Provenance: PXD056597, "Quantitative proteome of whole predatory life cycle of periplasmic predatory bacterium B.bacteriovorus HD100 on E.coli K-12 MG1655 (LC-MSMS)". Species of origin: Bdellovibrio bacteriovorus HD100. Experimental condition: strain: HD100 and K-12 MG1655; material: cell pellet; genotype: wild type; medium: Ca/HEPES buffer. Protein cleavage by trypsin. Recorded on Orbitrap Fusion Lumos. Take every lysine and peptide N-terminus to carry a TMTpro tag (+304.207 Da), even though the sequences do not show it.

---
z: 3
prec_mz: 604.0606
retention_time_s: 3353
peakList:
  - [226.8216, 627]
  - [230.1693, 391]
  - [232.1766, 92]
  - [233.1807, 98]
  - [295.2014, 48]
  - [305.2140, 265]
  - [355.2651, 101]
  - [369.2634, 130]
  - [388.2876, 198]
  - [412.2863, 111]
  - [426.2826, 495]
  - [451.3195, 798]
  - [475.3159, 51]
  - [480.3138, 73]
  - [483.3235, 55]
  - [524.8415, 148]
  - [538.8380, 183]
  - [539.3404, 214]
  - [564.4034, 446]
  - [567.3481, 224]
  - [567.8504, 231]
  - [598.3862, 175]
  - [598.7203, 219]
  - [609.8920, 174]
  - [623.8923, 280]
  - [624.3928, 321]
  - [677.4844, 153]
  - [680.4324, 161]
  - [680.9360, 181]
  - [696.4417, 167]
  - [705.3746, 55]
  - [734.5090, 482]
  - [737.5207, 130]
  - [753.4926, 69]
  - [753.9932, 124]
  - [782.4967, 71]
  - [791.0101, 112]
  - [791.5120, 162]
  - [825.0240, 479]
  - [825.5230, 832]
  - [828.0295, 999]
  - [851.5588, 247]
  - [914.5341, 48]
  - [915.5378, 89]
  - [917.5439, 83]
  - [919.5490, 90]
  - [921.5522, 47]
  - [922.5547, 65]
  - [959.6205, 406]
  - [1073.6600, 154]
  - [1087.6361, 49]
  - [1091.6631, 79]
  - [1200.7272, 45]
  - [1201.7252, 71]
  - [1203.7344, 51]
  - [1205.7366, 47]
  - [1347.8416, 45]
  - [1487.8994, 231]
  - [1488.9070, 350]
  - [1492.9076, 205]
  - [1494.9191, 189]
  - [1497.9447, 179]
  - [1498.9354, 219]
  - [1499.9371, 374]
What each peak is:
451.3195	y1 +K
564.4034	y2 +L
677.4844	y3 +L
734.5090	y4 +G
959.6205	y6 +PQ
480.3138	y6^2+
1073.6600	y7 +N
737.5207	b1 +K
369.2634	b1^2+
851.5588	b2 +N
426.2826	b2^2+
538.8380	b4^2+ +PQ
567.3481	b5^2+ +G
623.8923	b6^2+ +L
680.4324	b7^2+ +L
598.3862	precursor-NH3^3+
305.2140	whole tag
539.3404	b4^2+ iso1
567.8504	b5^2+ iso1
598.7203	precursor-NH3^3+ iso1
624.3928	b6^2+ iso1
680.9360	b7^2+ iso1
Possible identities:
1. KNPQGLLK (prob. 99%)
PTMs: only the fixed ones | Theoretical neutral mass: 1809.1658 Da | Share of listed intensity explained: 44% | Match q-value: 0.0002 | Source protein: Pseudouridine synthase Rlu family protein (Bd1323, Q6MND5) | Protein positions: 121-128 | Protein's organism: Bdellovibrio bacteriovorus | Measured neutral mass: 1809.160 Da | Order taken from the database: P3-Q4